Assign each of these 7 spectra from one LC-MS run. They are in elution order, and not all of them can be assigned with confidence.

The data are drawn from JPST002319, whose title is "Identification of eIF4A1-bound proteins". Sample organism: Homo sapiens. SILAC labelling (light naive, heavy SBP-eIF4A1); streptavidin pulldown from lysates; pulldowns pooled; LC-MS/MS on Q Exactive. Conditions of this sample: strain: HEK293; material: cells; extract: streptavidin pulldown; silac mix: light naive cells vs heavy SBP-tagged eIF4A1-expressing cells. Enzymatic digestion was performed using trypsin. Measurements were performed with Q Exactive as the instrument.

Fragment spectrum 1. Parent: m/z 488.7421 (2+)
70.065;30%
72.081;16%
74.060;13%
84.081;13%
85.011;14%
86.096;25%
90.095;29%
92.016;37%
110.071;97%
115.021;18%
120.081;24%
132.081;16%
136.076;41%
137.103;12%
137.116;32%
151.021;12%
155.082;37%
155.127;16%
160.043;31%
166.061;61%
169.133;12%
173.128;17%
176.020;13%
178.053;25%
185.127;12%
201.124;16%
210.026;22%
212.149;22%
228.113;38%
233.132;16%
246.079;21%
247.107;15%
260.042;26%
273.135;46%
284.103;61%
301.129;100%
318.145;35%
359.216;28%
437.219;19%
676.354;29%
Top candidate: YHPGYFGK[+8.0142]
Confidence: high
Mods: a heavy SILAC label on K8; Backbone bonds with an ion: 4 of 7
Identified fragments: 70.065 [immonium P] | 110.071 [immonium H] | 120.081 [immonium F] | 136.076 [immonium Y] | 137.116 [y1-H2O] | 155.127 [y1] | 212.149 [y2] | 273.135 [a2] | 301.129 [b2] | 318.145 [PGY internal] | 359.216 [y3] | 676.354 [y6]

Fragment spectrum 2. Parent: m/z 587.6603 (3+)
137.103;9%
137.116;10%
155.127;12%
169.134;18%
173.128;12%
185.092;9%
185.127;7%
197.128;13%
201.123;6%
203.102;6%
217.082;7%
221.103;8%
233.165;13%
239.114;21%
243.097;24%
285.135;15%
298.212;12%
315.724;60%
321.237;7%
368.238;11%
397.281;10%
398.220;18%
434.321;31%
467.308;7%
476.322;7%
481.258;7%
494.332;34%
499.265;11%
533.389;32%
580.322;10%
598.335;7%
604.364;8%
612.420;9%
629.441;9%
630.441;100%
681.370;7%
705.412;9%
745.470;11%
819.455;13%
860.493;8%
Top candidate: IFHTVTTTDDPVIR[+10.0083]K[+8.0142]
Confidence: high
Mods: a heavy SILAC label on R14 and a heavy SILAC label on K15; Backbone bonds with an ion: 10 of 14
Identified fragments: 137.116 [y1-H2O] | 155.127 [y1] | 169.134 [PV-CO internal] | 173.128 [TV-CO internal] | 185.092 [TT-H2O internal] | 197.128 [PV internal] | 201.123 [TV internal] | 203.102 [TT internal] | 217.082 [TD internal] | 221.103 [HT-H2O internal] | 233.165 [a2] | 239.114 [HT internal] | 285.135 [FH internal] | 315.724 [y5++] | 321.237 [y2] | 398.220 [b3] | 434.321 [y3] | 476.322 [PVIR[+10.0083] internal] | 481.258 [b4-H2O] | 499.265 [b4] | 533.389 [y4] | 580.322 [b5-H2O] | 598.335 [b5] | 630.441 [y5] | 681.370 [b6-H2O] | 745.470 [y6] | 860.493 [y7]

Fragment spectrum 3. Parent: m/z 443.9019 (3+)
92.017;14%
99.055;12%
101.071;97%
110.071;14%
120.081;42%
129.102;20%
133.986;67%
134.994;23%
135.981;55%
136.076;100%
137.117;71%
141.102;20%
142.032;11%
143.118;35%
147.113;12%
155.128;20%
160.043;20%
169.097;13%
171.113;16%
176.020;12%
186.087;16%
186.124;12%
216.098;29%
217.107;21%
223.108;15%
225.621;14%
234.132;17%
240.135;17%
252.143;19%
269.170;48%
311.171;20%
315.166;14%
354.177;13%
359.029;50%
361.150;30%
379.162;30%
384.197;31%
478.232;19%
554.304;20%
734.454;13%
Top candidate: YSQVLANGLDNK[+8.0142]
Confidence: high
Mods: a heavy SILAC label on K12; Backbone bonds with an ion: 6 of 11
Identified fragments: 101.071 [immonium Q] | 136.076 [immonium Y] | 137.117 [y1-H2O] | 155.128 [y1] | 223.108 [a2] | 252.143 [y2-NH3] | 269.170 [y2] | 315.166 [SQV internal] | 361.150 [b3-H2O] | 379.162 [b3] | 384.197 [y3] | 478.232 [b4] | 554.304 [y5]

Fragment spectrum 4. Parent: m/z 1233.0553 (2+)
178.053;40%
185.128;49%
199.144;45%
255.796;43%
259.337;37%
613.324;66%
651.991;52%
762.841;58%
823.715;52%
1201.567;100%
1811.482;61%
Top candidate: VVMALGDYM[+15.9949]GASC[+57.0215]HAC[+57.0215]IGGTNVR[+10.0083]
Confidence: low
Other possibilities: VVM[+15.9949]ALGDYMGASC[+57.0215]HAC[+57.0215]IGGTNVR[+10.0083] [very low]
Identified fragments, assuming the first: 185.128 [y1] | 199.144 [b2] | 613.324 [y6]

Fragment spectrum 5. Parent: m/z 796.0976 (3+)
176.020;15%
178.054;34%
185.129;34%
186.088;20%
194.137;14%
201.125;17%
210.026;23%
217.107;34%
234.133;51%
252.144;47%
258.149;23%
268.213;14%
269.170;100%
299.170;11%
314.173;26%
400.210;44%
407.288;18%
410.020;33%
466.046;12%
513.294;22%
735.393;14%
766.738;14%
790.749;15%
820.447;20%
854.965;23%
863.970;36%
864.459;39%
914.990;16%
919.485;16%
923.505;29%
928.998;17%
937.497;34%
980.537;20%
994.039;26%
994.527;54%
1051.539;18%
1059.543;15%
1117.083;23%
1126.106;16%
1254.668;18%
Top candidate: K[+8.0142]GQLNADEISLR[+10.0083]PAQSFLMNK[+8.0142]
Confidence: fairly high
Mods: a heavy SILAC label on K1, a heavy SILAC label on R12 and a heavy SILAC label on K21; Backbone bonds with an ion: 8 of 20
Identified fragments: 186.088 [GQ internal] | 194.137 [b2] | 201.125 [IS internal] | 252.144 [y2-NH3] | 269.170 [y2] | 299.170 [GQL internal] | 400.210 [y3] | 513.294 [y4] | 735.393 [b7] | 820.447 [b15++] | 854.965 [b16-H2O++] | 863.970 [b16++] | 919.485 [y16++] | 937.497 [b17++] | 994.039 [b18++] | 1117.083 [y20-NH3++]

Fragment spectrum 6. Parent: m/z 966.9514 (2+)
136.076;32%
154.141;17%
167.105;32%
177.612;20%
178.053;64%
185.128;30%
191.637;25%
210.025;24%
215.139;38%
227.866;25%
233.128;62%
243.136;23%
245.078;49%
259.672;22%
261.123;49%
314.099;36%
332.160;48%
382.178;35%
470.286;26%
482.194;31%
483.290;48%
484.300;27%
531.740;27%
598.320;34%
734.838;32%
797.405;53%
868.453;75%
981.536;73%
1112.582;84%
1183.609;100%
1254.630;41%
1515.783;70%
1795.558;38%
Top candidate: DESSPYAAMLAAQDVAQR[+10.0083]
Confidence: high
Mods: a heavy SILAC label on R18; Backbone bonds with an ion: 10 of 17
Identified fragments: 136.076 [immonium Y] | 185.128 [y1] | 233.128 [PY-CO internal] | 245.078 [b2] | 261.123 [PY internal] | 314.099 [b3-H2O] | 332.160 [PYA internal] | 483.290 [y4] | 598.320 [y5] | 797.405 [y7] | 868.453 [y8] | 981.536 [y9] | 1112.582 [y10] | 1183.609 [y11] | 1254.630 [y12]

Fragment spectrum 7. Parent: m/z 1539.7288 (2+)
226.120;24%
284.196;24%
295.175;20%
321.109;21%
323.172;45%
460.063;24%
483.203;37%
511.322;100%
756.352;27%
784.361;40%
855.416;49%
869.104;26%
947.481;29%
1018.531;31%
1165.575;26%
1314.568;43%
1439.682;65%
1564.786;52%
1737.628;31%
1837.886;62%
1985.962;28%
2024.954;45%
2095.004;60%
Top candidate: AEPPQC[+57.0215]TSLAWSADGQTLFAGYTDNLVR[+10.0083]
Confidence: fairly high
Mods: carbamidomethylation on C6 and a heavy SILAC label on R28; Backbone bonds with an ion: 9 of 27
Identified fragments: 226.120 [PQ internal] | 284.196 [y2] | 323.172 [PPQ internal] | 483.203 [PPQC[+57.0215] internal] | 511.322 [y4] | 947.481 [y8] | 1018.531 [y9] | 1165.575 [y10] | 1439.682 [y26++] | 1564.786 [y14] | 1837.886 [y17] | 2095.004 [y19]